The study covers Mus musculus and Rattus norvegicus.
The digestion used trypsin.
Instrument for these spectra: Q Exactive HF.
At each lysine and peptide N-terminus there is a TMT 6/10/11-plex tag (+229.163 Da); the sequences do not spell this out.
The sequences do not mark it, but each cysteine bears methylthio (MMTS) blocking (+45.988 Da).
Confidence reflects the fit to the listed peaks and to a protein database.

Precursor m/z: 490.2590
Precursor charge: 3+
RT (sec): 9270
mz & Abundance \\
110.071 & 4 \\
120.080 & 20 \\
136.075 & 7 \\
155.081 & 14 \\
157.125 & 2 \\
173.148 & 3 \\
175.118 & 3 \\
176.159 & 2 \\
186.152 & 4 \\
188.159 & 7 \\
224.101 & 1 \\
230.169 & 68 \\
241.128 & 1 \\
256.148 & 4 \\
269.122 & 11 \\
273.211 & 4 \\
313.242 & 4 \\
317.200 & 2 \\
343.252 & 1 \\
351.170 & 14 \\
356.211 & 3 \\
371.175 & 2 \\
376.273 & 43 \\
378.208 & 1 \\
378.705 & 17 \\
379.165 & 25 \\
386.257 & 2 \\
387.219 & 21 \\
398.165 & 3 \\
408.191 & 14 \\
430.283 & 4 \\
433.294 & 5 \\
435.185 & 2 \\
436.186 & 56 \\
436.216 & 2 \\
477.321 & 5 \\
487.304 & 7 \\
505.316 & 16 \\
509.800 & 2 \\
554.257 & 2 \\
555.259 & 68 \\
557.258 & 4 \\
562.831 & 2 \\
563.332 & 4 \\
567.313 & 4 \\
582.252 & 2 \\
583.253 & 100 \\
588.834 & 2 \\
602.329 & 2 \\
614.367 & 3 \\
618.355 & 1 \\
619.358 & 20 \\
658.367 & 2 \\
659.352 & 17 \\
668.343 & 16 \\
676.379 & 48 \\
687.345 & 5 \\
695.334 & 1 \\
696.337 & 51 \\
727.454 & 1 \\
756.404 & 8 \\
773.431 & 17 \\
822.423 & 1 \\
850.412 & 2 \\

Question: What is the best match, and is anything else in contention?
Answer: CGFLPGNEK
ID confidence: confident, 99%
Runners-up: none

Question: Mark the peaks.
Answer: 376.273 is y1 +K, 505.316 is y2 +E, 619.358 is y3 +N, 676.379 is y4 +G, 773.431 is y5 +P, 387.219 is y5(2+), 379.165 is b1 +C, 436.186 is b2 +G, 583.253 is b3 +F, 696.337 is b4 +L, 850.412 is b6 +PG, 487.304 is y2-H2O, 602.329 is y3-NH3, 658.367 is y4-H2O, 659.352 is y4-NH3, 756.404 is y5-NH3, 378.705 is y5-NH3(2+), 351.170 is a1, 408.191 is a2, 555.259 is a3, 668.343 is a4, 155.081 is internal-PG, 269.122 is internal-PGN, 398.165 is internal-PGNE, 120.080 is imm. F, 230.169 is cleaved tag